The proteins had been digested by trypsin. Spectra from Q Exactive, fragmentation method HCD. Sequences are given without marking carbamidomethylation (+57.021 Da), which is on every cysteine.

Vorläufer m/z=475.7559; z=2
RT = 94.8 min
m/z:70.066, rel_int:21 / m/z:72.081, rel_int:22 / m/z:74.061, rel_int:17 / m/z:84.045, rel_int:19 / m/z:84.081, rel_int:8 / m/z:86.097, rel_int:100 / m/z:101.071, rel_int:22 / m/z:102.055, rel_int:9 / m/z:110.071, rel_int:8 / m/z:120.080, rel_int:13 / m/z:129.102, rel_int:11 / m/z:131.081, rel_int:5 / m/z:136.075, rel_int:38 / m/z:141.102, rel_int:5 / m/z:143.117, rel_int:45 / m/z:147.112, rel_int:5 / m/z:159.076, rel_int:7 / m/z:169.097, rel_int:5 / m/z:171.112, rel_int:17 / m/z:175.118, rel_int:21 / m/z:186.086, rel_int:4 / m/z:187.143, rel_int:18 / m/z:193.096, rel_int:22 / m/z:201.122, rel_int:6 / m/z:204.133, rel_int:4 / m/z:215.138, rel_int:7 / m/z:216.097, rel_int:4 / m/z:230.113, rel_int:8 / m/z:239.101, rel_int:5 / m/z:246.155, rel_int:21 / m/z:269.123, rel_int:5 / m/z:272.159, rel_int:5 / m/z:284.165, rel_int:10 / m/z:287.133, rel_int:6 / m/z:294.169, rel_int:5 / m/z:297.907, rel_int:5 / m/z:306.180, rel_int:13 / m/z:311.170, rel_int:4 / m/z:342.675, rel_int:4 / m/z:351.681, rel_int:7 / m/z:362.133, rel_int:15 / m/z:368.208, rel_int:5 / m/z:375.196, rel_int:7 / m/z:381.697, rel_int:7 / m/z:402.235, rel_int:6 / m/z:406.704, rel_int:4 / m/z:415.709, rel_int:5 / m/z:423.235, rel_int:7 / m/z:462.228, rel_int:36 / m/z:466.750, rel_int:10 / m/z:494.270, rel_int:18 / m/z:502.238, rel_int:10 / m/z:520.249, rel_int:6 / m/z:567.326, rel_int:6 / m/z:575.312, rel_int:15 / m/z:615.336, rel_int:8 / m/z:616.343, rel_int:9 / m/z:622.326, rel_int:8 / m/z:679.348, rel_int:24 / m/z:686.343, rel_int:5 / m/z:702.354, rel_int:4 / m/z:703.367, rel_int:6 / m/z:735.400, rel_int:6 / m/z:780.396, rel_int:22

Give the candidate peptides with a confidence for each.
GLTGQATFR (secure)

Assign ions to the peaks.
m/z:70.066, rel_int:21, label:? / m/z:72.081, rel_int:22, label:? / m/z:74.061, rel_int:17, label:immonium T / m/z:84.045, rel_int:19, label:immonium Q-NH3 / m/z:84.081, rel_int:8, label:? / m/z:86.097, rel_int:100, label:immonium L/I / m/z:101.071, rel_int:22, label:immonium Q / m/z:102.055, rel_int:9, label:? / m/z:110.071, rel_int:8, label:? / m/z:120.080, rel_int:13, label:immonium F / m/z:129.102, rel_int:11, label:? / m/z:131.081, rel_int:5, label:? / m/z:136.075, rel_int:38, label:? / m/z:141.102, rel_int:5, label:? / m/z:143.117, rel_int:45, label:a2 / m/z:147.112, rel_int:5, label:? / m/z:159.076, rel_int:7, label:? / m/z:169.097, rel_int:5, label:? / m/z:171.112, rel_int:17, label:b2 / m/z:175.118, rel_int:21, label:y1 / m/z:186.086, rel_int:4, label:? / m/z:187.143, rel_int:18, label:? / m/z:193.096, rel_int:22, label:? / m/z:201.122, rel_int:6, label:? / m/z:204.133, rel_int:4, label:? / m/z:215.138, rel_int:7, label:? / m/z:216.097, rel_int:4, label:? / m/z:230.113, rel_int:8, label:? / m/z:239.101, rel_int:5, label:? / m/z:246.155, rel_int:21, label:? / m/z:269.123, rel_int:5, label:int(TGQ-H2O) / m/z:272.159, rel_int:5, label:b3 / m/z:284.165, rel_int:10, label:? / m/z:287.133, rel_int:6, label:int(TGQ) / m/z:294.169, rel_int:5, label:? / m/z:297.907, rel_int:5, label:? / m/z:306.180, rel_int:13, label:? / m/z:311.170, rel_int:4, label:b4-H2O / m/z:342.675, rel_int:4, label:? / m/z:351.681, rel_int:7, label:? / m/z:362.133, rel_int:15, label:? / m/z:368.208, rel_int:5, label:? / m/z:375.196, rel_int:7, label:? / m/z:381.697, rel_int:7, label:y7-H2O(2+) / m/z:402.235, rel_int:6, label:? / m/z:406.704, rel_int:4, label:? / m/z:415.709, rel_int:5, label:? / m/z:423.235, rel_int:7, label:y3 / m/z:462.228, rel_int:36, label:? / m/z:466.750, rel_int:10, label:prec-H2O(2+) / m/z:494.270, rel_int:18, label:y4 / m/z:502.238, rel_int:10, label:? / m/z:520.249, rel_int:6, label:? / m/z:567.326, rel_int:6, label:? / m/z:575.312, rel_int:15, label:? / m/z:615.336, rel_int:8, label:? / m/z:616.343, rel_int:9, label:? / m/z:622.326, rel_int:8, label:y5 / m/z:679.348, rel_int:24, label:y6 / m/z:686.343, rel_int:5, label:? / m/z:702.354, rel_int:4, label:? / m/z:703.367, rel_int:6, label:? / m/z:735.400, rel_int:6, label:? / m/z:780.396, rel_int:22, label:y7